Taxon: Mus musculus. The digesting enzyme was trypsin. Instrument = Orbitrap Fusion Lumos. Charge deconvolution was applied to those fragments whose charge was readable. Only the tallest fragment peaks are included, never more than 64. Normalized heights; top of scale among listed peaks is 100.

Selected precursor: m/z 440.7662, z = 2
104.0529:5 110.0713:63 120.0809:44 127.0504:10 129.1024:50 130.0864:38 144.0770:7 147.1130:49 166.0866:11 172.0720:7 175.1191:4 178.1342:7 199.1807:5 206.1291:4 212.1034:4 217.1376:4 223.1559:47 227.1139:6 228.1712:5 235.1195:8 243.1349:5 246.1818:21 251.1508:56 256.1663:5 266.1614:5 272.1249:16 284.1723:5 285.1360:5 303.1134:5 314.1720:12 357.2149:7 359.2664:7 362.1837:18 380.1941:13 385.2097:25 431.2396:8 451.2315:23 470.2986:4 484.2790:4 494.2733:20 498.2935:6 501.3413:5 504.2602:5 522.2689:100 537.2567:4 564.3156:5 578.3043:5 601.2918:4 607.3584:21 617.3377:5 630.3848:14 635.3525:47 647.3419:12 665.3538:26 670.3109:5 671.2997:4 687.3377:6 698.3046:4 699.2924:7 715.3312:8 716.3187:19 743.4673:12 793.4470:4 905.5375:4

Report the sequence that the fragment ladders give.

The precursor has m/z 440.7662 and charge 2+, which gives a neutral mass of 879.518 Da.

y ladder (C-terminus first), start = water + proton (19.018):
y1 147.1130: +128.0952 = K
y2 246.1818: +99.0688 = V
y3 359.2664: +113.0846 = L/I
y5 501.3413: +142.0749 = tentatively A + A
y6 630.3848: +129.0435 = E
y7 743.4673: +113.0825 = L/I
What remains between the final y ion and the whole peptide (MH+)? 137.06 = H

We read the b series from the N-terminus, starting from a proton (1.007):
b2 251.1508: +250.1435 = a gap (could be H + L/I, in either order)
b3 380.1941: +129.0433 = E
b4 451.2315: +71.0374 = A
b5 522.2689: +71.0374 = A
b6 635.3525: +113.0836 = L/I
The last b ion falls 227.16 short of MH+ minus water, which corresponds to a gap (could be K + V, in either order)

Assigned peptide HLEAALVK, theoretical mass 879.518 Da. The mass differences alone cannot distinguish L from I.

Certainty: almost certain
Explained peaks:
147.11: y1
246.18: y2
359.27: y3
501.34: y5
630.38: y6
743.47: y7
251.15: b2
380.19: b3
451.23: b4
522.27: b5
635.35: b6
129.10: y1-H2O
130.09: y1-NH3
228.17: y2-H2O
362.18: b3-H2O
504.26: b5-H2O
617.34: b6-H2O
223.16: a2
494.27: a5
607.36: a6
243.13: LE internal
256.17: AAL internal
272.12: EAA internal
314.17: LEA internal
385.21: LEAA internal
110.07: Imm-H